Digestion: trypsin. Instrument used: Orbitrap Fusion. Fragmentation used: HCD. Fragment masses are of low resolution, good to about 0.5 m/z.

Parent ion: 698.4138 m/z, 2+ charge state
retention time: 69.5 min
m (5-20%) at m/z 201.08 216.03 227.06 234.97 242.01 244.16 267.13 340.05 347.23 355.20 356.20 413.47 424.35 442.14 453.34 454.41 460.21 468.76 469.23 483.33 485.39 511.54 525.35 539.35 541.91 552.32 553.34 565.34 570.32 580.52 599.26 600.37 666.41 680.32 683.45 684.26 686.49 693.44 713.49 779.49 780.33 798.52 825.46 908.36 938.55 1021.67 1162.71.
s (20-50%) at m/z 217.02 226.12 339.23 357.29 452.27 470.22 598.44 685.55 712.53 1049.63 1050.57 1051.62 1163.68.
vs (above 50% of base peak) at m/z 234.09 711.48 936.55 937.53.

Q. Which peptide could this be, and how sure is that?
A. KLQDILPQIISQ
Chance of being right: 0.99

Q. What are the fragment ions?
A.
y2+	234.09
b6+	711.48
b8+	936.55
b6+ M+1	712.53
b9+	1049.63
b9+ M+1	1050.57
b5+	598.44
b6-H2O+	693.44
b10+	1162.71
b8++	468.76
b5+ M+1	599.26
y2-H2O+	216.03
y3+	347.23
b4+	485.39
y7+	798.52
a9+	1021.67
y4+	460.21
a6+	683.45
b9++	525.35
b6++	356.20

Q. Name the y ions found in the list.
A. y2, y3, y4 and y7.

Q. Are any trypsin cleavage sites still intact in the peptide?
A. The peptide has 1, after K1.

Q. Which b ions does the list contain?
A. b4, b5, b6, b8, b9 and b10.

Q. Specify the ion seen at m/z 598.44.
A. The ion at m/z 598.44 is b5+, corresponding to the first 5 residues (KLQDI), charge 1+.